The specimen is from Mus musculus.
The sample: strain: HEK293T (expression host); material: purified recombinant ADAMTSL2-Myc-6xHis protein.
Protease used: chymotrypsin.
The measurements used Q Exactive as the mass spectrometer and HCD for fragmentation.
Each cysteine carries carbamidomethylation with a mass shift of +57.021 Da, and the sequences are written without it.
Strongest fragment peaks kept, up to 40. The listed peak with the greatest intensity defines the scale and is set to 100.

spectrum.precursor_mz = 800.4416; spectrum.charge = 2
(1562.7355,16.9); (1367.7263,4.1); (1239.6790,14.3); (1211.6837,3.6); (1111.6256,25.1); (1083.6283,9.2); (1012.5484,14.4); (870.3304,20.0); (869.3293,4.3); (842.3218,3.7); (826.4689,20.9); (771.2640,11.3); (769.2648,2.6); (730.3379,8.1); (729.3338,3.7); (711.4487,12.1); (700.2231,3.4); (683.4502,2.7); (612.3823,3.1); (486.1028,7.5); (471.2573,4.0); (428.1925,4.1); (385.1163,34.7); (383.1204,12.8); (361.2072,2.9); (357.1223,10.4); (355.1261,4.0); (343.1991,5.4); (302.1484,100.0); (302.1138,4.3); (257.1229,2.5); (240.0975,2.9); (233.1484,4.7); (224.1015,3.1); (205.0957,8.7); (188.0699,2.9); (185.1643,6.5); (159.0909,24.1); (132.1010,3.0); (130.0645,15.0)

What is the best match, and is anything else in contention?
1) ARVTALVN(deam)WVQQTL [near certain, 99%]

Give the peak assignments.
132.1010: y1
159.0909: Imm-W
233.1484: y2
343.1991: y3-H2O
361.2072: y3
471.2573: y4-H2O
612.3823: b6
683.4502: a7
711.4487: b7
826.4689: b8
1012.5484: b9
1083.6283: a10
1111.6256: b10
1211.6837: a11
1239.6790: b11
1367.7263: b12

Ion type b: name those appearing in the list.
b6, b7, b8, b9, b10, b11 and b12.

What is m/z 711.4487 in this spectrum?
m/z 711.4487, ion b7, the first 7 residues (ARVTALV), charge 1+.

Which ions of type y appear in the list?
y1, y2 and y3.

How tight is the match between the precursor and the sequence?
The calculated m/z comes out at 800.4463, for an error of -5.9 ppm.